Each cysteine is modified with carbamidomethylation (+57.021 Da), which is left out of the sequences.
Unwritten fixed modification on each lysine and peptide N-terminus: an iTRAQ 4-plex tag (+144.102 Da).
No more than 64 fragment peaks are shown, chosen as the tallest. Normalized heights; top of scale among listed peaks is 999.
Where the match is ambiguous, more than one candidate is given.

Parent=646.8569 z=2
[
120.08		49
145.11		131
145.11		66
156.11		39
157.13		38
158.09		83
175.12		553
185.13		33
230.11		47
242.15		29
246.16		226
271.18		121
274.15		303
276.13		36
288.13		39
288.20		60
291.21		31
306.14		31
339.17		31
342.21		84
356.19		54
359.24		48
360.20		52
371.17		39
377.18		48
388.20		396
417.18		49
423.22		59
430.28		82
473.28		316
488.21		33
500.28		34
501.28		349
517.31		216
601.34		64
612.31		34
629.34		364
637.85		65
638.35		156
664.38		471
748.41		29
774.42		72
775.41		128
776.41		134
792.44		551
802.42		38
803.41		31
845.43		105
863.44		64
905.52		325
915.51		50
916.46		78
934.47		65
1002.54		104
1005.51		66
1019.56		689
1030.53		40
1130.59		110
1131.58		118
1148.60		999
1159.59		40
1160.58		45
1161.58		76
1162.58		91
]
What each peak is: y1 +R at 175.12; y2 +L at 288.20; y3 +A at 359.24; y4 +A at 430.28; y5 +S at 517.31; y6 +F at 664.38; y7 +Q at 792.44; y8 +L at 905.52; y9 +N at 1019.56; b1 +E at 274.15; b2 +N at 388.20; b3 +L at 501.28; b4 +Q at 629.34; b5 +F at 776.41; b6 +S at 863.44; b7 +A at 934.47; b8 +A at 1005.51; y1-NH3 at 158.09; y2-NH3 at 271.18; y3-NH3 at 342.21; y5-NH3 at 500.28; y7-H2O at 774.42; y7-NH3 at 775.41; y9-NH3 at 1002.54; b2-NH3 at 371.17; b4-NH3 at 612.31; b6-H2O at 845.43; b7-H2O at 916.46; a1 at 246.16; a2 at 360.20; a3 at 473.28; a4 at 601.34; a5 at 748.41; p-H2O 2+ at 637.85; p-NH3 2+ at 638.35; internal AL-CO at 157.13; internal AL at 185.13; internal SAA at 230.11; internal LQ at 242.15; internal QF at 276.13; internal FSA-H2O at 288.13; internal FSA at 306.14; internal NLQ at 356.19; internal FSAA at 377.18; imm F at 120.08; whole tag at 145.11
Top hit: ENLQFSAALR - 99%
PTMs: only the fixed ones | Chemical formula: C54[13C]3H93N16[15N]O17 | Monoisotopic mass: 1291.7006 Da | Mass error: -1.1 ppm | Matched intensity: 78% | Protein: Broad substrate specificity ATP-binding cassette transporter ABCG2 (Abcg2, Q7TMS5) | Residues: 137-146 | Residues the ladder does not order: none

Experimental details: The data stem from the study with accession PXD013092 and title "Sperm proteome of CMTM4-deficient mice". Organism(s): Mus musculus. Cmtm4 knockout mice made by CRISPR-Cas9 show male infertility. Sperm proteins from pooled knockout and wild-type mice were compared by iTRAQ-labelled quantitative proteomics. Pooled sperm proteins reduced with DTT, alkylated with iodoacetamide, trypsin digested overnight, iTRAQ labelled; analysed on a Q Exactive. Recorded for this sample: material: sperm; itraq mix: Cmtm4 knockout and wild type. The digestion used trypsin. Acquired on Q Exactive.